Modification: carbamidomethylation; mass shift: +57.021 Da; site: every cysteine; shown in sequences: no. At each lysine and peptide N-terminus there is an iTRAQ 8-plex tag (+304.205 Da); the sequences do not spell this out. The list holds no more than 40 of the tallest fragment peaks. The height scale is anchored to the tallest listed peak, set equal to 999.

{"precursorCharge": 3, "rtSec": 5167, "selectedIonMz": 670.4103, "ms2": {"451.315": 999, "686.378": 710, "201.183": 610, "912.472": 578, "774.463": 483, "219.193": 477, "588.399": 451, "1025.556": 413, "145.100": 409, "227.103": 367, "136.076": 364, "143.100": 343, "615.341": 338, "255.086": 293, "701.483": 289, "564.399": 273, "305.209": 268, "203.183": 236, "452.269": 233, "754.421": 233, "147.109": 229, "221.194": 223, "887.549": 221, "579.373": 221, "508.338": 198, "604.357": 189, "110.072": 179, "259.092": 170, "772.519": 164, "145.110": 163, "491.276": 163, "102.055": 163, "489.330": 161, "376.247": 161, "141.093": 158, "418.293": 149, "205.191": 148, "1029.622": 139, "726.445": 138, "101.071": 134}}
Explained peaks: 451.315 [y1], 754.421 [y4], 376.247 [b1], 489.330 [b2], 588.399 [b3], 701.483 [b4], 772.519 [b5], 1029.622 [b7], 101.071 [immonium Q], 102.055 [immonium E], 305.209 [intact tag]
ID: ALVIAQELLSSEK
Estimated confidence: almost certain, 99%
Chemical formula: C76[13C]14H157N21[15N]2O27 | Theoretical neutral mass: 2008.2030 Da | Mass error: +3.0 ppm | Bonds covered: 8 of 12 | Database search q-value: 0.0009 | Measured neutral mass: 2008.209 Da

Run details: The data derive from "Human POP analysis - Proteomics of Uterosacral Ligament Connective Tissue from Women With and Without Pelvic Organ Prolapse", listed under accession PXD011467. The sample was prepared from Homo sapiens. Sample conditions: material: uterosacral ligament connective tissue. For digestion, trypsin was used. These spectra were measured on Q Exactive.